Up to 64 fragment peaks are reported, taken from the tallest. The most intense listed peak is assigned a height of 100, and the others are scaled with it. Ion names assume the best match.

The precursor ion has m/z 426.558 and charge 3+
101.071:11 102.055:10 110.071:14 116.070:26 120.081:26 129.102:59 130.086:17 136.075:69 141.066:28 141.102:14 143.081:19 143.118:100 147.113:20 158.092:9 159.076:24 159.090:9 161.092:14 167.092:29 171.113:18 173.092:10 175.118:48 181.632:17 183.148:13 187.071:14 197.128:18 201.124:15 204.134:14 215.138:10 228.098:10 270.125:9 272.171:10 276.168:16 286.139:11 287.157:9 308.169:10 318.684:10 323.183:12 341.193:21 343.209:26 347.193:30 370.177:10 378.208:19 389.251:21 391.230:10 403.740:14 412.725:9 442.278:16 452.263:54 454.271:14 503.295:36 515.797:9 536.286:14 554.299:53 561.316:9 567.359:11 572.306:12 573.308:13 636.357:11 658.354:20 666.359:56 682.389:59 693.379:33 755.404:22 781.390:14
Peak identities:
452.263,y8²⁺
175.118,y1
693.379,y6
347.193,y6²⁺
343.209,y3
442.278,y4
536.286,y10-H2O²⁺
110.071,imm(H)
161.092,a2
403.740,y7²⁺
636.357,y5
102.055,imm(E)
318.684,y5²⁺
228.098,b3-H2O
158.092,y1-NH3
561.316,internal PLGH[+57.0215]V
Suggested sequence: STGEPLGH[+57.0215]VPAR
Conf.: highly likely, 90%
Runners-up: none
Mods: carbamidomethylation on H8; Calculated monoisotopic mass: 1276.6524 Da; Matched intensity: 23%; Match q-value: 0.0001; Protein match: Lipoma-preferred partner homolog (Lpp, Q8BFW7); Protein's organism: Mus musculus; Observed mass: 1276.652 Da

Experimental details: Sample: Mus musculus. Conditions of this sample: material: keratinocytes; genotype: Cre-inducible TurboID-MAP3K1 transgenic. The protease here was trypsin. MS/MS on Orbitrap Eclipse, fragmentation by HCD.